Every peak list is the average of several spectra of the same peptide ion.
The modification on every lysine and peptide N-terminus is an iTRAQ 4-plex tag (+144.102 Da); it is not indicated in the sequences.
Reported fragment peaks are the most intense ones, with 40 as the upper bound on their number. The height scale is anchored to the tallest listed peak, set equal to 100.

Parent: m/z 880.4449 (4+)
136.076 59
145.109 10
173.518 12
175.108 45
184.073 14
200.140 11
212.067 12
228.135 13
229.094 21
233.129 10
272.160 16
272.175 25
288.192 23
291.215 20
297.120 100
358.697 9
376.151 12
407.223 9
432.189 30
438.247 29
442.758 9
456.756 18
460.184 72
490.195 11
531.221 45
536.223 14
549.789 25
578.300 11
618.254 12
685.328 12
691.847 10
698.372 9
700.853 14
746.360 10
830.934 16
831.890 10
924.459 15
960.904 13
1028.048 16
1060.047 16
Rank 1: SRSPGSPVGEGTGSPPKWQIGEQEFEALM[Oxidation]R
Est. probability: 50%
Alternatives: SRSPGSPVGEGTGSPPKW[Oxidation]QIGEQEFEALMR (prob. 5%)
Peak identities under the best match:
b10++	549.789
b8++	456.756
y16-CH4SO++	1028.048
y16++	1060.047
b14++	700.853
b11++	578.300
cleaved tag	145.109
b14-H2O++	691.847
b7++	407.223
b6++	358.697
b6-H2O	698.372

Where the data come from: Organism of origin: Plasmodium falciparum. Precursors were fragmented using HCD.